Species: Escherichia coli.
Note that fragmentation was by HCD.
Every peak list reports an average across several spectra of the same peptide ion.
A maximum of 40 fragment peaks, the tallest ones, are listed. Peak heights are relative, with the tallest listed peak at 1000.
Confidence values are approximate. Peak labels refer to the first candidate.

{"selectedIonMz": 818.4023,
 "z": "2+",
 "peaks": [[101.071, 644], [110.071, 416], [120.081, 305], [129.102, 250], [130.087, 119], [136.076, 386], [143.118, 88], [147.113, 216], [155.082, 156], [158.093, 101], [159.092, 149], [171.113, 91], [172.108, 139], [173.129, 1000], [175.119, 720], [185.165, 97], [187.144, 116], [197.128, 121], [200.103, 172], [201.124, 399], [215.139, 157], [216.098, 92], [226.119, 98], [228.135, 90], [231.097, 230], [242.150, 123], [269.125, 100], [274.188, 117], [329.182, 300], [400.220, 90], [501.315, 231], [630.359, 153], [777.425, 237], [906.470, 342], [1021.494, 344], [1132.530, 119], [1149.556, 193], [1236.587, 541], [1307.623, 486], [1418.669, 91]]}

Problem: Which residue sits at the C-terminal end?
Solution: It is arginine (R).

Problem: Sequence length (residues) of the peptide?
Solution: It has 14 residues.

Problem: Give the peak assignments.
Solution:
- 175.119: y1 +R
- 274.188: y2 +V
- 501.315: y4 +NL
- 630.359: y5 +E
- 777.425: y6 +F
- 906.470: y7 +E
- 1021.494: y8 +D
- 1149.556: y9 +Q
- 1236.587: y10 +S
- 1307.623: y11 +A
- 201.124: b2 +SL
- 329.182: b3 +Q
- 400.220: b4 +A
- 158.093: y1-NH3
- 1132.530: y9-NH3
- 1418.669: y12-NH3
- 173.129: a2
- 172.108: int(QA-CO)
- 200.103: int(QA)
- 216.098: int(SQ)
- 228.135: int(NL)
- 242.150: int(LQ)
- 101.071: immonium Q
- 120.081: immonium F

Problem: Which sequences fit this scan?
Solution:
  SLQASQDEFENLVR | 99%

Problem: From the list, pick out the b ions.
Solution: b2, b3 and b4.

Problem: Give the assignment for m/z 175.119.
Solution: The ion at m/z 175.119 is y1, corresponding to the last residue (R), charge 1+.

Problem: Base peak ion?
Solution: The signal at m/z 173.129 corresponds to a2, namely the first 2 residues (SL), charge 1+, minus CO.

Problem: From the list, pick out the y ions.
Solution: y1, y2, y4, y5, y6, y7, y8, y9, y10 and y11.